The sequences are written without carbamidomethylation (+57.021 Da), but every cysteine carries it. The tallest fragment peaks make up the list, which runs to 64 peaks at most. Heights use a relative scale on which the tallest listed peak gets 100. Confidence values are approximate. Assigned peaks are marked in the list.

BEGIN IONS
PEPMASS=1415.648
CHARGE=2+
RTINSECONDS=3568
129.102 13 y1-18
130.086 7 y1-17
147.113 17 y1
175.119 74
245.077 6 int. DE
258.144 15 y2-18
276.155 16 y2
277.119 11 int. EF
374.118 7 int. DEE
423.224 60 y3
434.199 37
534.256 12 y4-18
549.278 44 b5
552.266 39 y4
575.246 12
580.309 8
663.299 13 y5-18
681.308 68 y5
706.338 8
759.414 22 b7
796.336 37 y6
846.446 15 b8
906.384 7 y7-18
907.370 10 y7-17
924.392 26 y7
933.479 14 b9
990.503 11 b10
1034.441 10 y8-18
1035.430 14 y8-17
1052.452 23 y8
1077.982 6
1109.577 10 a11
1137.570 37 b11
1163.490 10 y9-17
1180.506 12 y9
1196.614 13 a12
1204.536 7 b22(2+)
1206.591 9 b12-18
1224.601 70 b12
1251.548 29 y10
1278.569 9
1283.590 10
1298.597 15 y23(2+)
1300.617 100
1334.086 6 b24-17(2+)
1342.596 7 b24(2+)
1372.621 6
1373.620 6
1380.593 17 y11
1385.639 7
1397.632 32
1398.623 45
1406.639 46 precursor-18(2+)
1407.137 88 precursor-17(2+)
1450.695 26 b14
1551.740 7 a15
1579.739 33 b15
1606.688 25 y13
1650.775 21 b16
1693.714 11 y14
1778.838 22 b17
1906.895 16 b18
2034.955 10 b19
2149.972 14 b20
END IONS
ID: SFGTRPLSSGFSPEEAQQQDEEFEK
Probability correct: 99%
Alternatives: none
Mods: none | Monoisotopic mass: 2829.2729 Da | Species: Homo sapiens | Residues whose order the peaks leave open: S1-F2, G3-R5, P6-L7, P13-E14

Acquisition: The sample derives from Homo sapiens. Proteolysis: trypsin. The fragments were produced by HCD.